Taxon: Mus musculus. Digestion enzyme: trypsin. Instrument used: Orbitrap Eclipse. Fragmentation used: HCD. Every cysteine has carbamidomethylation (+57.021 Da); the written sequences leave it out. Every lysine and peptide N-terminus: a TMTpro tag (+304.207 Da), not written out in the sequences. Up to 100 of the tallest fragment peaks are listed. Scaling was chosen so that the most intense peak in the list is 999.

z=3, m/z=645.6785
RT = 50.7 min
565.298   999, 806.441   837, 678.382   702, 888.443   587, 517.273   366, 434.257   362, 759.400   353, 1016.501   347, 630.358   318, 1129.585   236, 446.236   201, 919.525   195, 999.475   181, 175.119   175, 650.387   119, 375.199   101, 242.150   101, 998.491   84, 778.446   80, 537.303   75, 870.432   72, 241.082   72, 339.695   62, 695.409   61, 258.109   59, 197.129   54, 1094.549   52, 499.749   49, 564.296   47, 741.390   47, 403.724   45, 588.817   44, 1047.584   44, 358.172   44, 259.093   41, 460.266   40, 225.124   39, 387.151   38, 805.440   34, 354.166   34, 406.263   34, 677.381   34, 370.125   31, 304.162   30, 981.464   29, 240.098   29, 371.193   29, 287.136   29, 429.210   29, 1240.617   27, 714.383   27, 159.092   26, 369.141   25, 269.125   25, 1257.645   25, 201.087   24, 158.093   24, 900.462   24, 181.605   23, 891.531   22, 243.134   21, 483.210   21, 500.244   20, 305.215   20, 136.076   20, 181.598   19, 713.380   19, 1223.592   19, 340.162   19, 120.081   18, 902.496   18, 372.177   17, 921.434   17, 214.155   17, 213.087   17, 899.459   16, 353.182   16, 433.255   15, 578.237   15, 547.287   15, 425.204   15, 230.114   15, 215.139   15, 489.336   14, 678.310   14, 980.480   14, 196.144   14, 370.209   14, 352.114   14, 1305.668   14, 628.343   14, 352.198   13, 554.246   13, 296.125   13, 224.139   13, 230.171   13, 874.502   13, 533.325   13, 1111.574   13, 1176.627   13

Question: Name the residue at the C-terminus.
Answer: R (arginine).

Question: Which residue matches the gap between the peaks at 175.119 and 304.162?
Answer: Between the peaks lies a gap of 129.043, matching glutamate (E), for which the residue mass is 129.043.

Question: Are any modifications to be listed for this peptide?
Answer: No, there is none to report.

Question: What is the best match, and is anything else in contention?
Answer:
#1 EMIQLQEELAAAER (very strong, 99%)

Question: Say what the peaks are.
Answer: 158.093 (y1-NH3+), 175.119 (y1+), 201.087 (int. AE), 214.155 (int. IQ-CO), 215.139 (int. EL-CO), 225.124 (int. EL-H2O), 230.114 (int. QE-CO), 240.098 (int. QE-H2O), 241.082 (int. EE-H2O), 242.150 (int. IQ), 243.134 (int. EL), 258.109 (int. QE), 259.093 (int. EE), 287.136 (y2-NH3+), 304.162 (y2+), 305.215 (tag ion), 353.182 (int. LQE-H2O), 354.166 (int. EEL-H2O), 358.172 (y3-NH3+), 369.141 (int. QEE-H2O), 370.209 (int. QLQ), 371.193 (int. LQE), 372.177 (int. EEL), 375.199 (y3+), 387.151 (int. QEE), 406.263 (a1+), 429.210 (y4-NH3+), 434.257 (b1+), 446.236 (y4+), 499.749 (y9-H2O++), 500.244 (y5-NH3+), 517.273 (y5+), 537.303 (a2+), 547.287 (b2-H2O+), 565.298 (b2+), 630.358 (y6+), 650.387 (a3+), 678.382 (b3+), 741.390 (y7-H2O+), 759.400 (y7+), 778.446 (a4+), 806.441 (b4+), 870.432 (y8-H2O+), 888.443 (y8+), 891.531 (a5+), 902.496 (b5-NH3+), 919.525 (b5+), 998.491 (y9-H2O+), 999.475 (y9-NH3+), 1016.501 (y9+), 1047.584 (b6+), 1111.574 (y10-H2O+), 1129.585 (y10+), 1176.627 (b7+), 1240.617 (y11-NH3+), 1257.645 (y11+), 1305.668 (b8+)